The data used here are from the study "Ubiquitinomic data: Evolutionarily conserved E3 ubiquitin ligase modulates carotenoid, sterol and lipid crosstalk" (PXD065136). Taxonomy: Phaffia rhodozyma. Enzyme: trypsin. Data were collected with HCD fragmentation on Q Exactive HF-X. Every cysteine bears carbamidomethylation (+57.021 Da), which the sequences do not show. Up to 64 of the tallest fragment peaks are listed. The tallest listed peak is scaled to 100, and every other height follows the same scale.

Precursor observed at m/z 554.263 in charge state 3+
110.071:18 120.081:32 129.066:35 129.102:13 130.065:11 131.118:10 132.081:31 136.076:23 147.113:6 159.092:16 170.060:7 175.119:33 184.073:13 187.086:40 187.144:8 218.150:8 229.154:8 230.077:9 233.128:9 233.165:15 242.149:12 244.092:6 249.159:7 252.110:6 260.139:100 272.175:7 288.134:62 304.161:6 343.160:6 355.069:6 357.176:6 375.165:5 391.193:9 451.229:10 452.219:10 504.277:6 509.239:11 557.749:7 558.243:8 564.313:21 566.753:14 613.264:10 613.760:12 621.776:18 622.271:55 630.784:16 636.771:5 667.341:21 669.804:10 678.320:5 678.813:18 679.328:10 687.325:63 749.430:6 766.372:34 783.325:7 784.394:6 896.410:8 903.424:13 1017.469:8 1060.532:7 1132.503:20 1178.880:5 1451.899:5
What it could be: {"TWLQDNHSDLFER": "99%"}
PTMs: none | Share of listed intensity explained: 62% | From protein: Translation machinery-associated protein 22 (A0A0F7SNQ5) | Protein positions: 42-54
Peak annotations: immonium H = 110.071; immonium F = 120.081; immonium W = 159.092; y1 = 175.119; internal-DN = 230.077; internal-LQ = 242.149; internal-QD = 244.092; internal-NH = 252.110; a2 = 260.139; b2 = 288.134; y2 = 304.161; internal-LQD = 357.176; y3 = 451.229; y7 2+ = 452.219; y8 2+ = 509.239; y9-H2O 2+ = 557.749; y9-NH3 2+ = 558.243; y4 = 564.313; y9 2+ = 566.753; y10-H2O 2+ = 621.776; y10-NH3 2+ = 622.271; y10 2+ = 630.784; y11-H2O 2+ = 678.320; y11-NH3 2+ = 678.813; y11 2+ = 687.325; y6 = 766.372; y7 = 903.424; y8 = 1017.469; y9 = 1132.503